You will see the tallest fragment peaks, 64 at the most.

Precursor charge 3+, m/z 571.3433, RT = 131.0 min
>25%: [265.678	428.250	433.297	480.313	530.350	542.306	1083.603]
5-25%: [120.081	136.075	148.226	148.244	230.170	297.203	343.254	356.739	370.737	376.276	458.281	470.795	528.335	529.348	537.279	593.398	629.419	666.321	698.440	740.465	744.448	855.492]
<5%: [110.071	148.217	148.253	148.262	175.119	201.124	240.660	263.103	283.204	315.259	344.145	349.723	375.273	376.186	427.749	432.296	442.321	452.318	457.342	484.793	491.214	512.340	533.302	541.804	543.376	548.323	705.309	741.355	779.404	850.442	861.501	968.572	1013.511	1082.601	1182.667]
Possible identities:
- (+229.16)-LHLFDIDVPGK(+229.16) 0.99
Formula: C75[13C]8H132N16[15N]2O20
Calculated monoisotopic mass: 1711.0074 Da
Error: +0.4 ppm
Intensity explained: 78%
Bonds covered: 10 of 10
From protein: Omega-amidase NIT2 (NIT2, A0ABI7X7W6)
Measured neutral mass: 1711.008 Da
What each peak is:
ion	m/z
y1	376.276
y2	433.297
y3	530.350
y3(2+)	265.678
y4	629.419
y5	744.448
b1	343.254
b2	480.313
b2(2+)	240.660
b3	593.398
b3(2+)	297.203
b4	740.465
b4(2+)	370.737
b5	855.492
b5(2+)	428.250
b6	968.572
b6(2+)	484.793
b7	1083.603
b7(2+)	542.306
b8	1182.667
y3-H2O	512.340
b7-H2O(2+)	533.302
a1	315.259
a2	452.318
int(FD)	263.103
int(DID)	344.145
int(LFD)	376.186
int(FDID)	491.214
imm H	110.071
imm F	120.081
cleaved tag	230.170
Likely interfering peptide: (+229.16)-ALNLGYALEYAQR, 3+, precursor 570.98. Ions: y1 175.119, b3 528.335, y4 537.279, y5 666.321, b5 698.440, y6 779.404, y7 850.442, b6 861.501, y8 1013.511

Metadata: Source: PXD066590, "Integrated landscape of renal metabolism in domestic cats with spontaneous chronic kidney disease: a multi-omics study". The sample under study is from Felis catus. Digest: trypsin. Data were collected on Orbitrap Fusion Lumos.